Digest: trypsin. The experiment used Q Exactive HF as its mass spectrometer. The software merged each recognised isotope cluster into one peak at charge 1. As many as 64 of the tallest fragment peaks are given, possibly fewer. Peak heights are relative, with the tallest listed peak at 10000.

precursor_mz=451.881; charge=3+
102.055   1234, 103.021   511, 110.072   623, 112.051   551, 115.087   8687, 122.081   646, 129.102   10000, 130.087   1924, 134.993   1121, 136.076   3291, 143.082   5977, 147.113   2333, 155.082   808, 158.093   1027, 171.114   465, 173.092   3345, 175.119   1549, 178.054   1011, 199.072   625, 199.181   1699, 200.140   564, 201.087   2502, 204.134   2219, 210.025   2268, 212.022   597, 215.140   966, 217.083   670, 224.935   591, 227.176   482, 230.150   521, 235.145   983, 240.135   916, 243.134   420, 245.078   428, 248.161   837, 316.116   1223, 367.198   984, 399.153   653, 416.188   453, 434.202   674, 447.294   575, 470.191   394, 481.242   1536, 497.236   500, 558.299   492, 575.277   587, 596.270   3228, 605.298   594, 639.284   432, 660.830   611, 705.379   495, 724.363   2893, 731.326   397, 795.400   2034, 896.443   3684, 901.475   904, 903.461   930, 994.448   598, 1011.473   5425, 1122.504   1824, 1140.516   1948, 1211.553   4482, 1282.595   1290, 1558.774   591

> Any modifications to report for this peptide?
Negative.

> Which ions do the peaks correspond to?
y1: 147.11
y2: 204.13
y3: 367.20
y4: 481.24
y5: 596.27
y6: 724.36
y7: 795.40
y8: 896.44
y9: 1011.47
y10: 1140.52
y11: 1211.55
y12: 1282.60
b2: 143.08
y1-18: 129.10
y1-17: 130.09
y9-17: 994.45
y9-18^2: 497.24
y10-18: 1122.50
a2: 115.09
int TA-18: 155.08
int TA: 173.09
int DT-18: 199.07
int AK: 200.14
int AE: 201.09
int DT: 217.08
int ED: 245.08
int AED: 316.12
imm E: 102.06
imm Y: 136.08

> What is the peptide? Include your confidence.
AAAEDTAKDNYGK (high, 99%)

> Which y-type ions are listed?
y1, y2, y3, y4, y5, y6, y7, y8, y9, y10, y11 and y12.

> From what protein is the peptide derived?
Aspartate--tRNA ligase, cytoplasmic (DPS1, P04802, Saccharomyces cerevisiae), residues 65 to 77.